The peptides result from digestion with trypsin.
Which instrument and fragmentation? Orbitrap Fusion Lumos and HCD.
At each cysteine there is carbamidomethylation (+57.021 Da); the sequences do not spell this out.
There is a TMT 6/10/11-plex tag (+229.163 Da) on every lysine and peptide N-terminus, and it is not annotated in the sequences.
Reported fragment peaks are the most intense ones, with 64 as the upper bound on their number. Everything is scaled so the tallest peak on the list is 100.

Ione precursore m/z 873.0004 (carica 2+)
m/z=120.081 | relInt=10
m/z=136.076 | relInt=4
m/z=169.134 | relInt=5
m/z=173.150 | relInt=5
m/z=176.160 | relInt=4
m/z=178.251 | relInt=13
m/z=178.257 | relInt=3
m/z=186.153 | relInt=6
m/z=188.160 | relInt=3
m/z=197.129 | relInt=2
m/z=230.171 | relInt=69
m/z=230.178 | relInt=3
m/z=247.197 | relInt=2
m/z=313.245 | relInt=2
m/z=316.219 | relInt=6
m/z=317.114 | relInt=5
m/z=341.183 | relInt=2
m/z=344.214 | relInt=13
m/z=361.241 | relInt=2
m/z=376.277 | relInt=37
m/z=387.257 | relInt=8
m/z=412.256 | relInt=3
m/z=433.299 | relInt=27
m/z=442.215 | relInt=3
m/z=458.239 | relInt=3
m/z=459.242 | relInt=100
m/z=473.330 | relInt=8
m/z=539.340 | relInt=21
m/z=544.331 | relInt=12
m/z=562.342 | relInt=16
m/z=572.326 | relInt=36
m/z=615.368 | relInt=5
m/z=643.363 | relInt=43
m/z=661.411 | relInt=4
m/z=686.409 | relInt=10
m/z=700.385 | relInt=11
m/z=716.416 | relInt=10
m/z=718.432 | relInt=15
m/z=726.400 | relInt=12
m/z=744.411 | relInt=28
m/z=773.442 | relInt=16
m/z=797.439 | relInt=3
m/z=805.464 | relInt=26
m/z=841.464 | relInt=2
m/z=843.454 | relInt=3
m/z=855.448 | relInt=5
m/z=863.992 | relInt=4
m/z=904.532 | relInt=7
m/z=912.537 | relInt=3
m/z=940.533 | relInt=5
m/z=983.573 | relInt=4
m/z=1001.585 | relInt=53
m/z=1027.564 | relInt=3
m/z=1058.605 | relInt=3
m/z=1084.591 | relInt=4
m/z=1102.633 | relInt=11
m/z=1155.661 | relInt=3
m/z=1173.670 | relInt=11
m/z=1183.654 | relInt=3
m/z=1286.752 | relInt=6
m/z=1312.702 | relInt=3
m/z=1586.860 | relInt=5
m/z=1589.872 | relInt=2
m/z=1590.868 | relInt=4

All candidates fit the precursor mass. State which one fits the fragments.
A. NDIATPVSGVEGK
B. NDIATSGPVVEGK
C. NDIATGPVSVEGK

A
Matched b and y ions stand at 22 for A, 16 for B and 16 for C.

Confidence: 0.99
What each peak is: 376.28 y1 +K; 433.30 y2 +G; 562.34 y3 +E; 661.41 y4 +V; 718.43 y5 +G; 805.46 y6 +S; 904.53 y7 +V; 1001.59 y8 +P; 1102.63 y9 +T; 1173.67 y10 +A; 1286.75 y11 +I; 344.21 b1 +N; 459.24 b2 +D; 572.33 b3 +I; 643.36 b4 +A; 744.41 b5 +T; 841.46 b6 +P; 940.53 b7 +V; 1027.56 b8 +S; 1084.59 b9 +G; 1183.65 b10 +V; 1312.70 b11 +E; 983.57 y8-H2O; 1155.66 y10-H2O; 442.22 b2-NH3; 726.40 b5-H2O; 316.22 a1; 544.33 a3; 615.37 a4; 716.42 a5; 912.54 a7; 863.99 precursor-H2O²⁺; 169.13 int(PV-CO); 197.13 int(PV); 341.18 int(PVSG); 230.17 intact tag